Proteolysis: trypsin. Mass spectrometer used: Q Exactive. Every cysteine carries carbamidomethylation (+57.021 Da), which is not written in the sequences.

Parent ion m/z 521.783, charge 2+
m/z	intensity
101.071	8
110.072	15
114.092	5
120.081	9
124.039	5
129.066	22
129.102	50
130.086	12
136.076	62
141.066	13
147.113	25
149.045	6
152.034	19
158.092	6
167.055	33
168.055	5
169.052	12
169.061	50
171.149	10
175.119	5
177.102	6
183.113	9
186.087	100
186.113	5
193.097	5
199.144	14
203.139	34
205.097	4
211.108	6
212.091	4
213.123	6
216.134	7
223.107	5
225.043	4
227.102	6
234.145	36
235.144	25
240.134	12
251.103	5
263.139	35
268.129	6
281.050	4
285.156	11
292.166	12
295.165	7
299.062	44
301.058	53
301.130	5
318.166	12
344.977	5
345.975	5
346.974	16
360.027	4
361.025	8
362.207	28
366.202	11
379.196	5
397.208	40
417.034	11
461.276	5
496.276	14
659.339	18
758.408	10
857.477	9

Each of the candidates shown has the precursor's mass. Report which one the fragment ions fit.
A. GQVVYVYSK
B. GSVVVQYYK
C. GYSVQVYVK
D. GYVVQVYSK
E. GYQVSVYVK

Choice A (GQVVYVYSK). The matched b and y ions number 9 for A, 1 for B, 1 for C, 5 for D and 1 for E.

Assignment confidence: 0.99
Annotation:
101.071 → imm. Q
129.102 → y1-H2O
130.086 → y1-NH3
136.076 → imm. Y
147.113 → y1
158.092 → a2
169.061 → b2-NH3
186.087 → b2
216.134 → y2-H2O
234.145 → y2
268.129 → b3-NH3
285.156 → b3
362.207 → int(VVY)
379.196 → y3-H2O
397.208 → y3
461.276 → int(VVYV)
496.276 → y4
659.339 → y5
758.408 → y6
857.477 → y7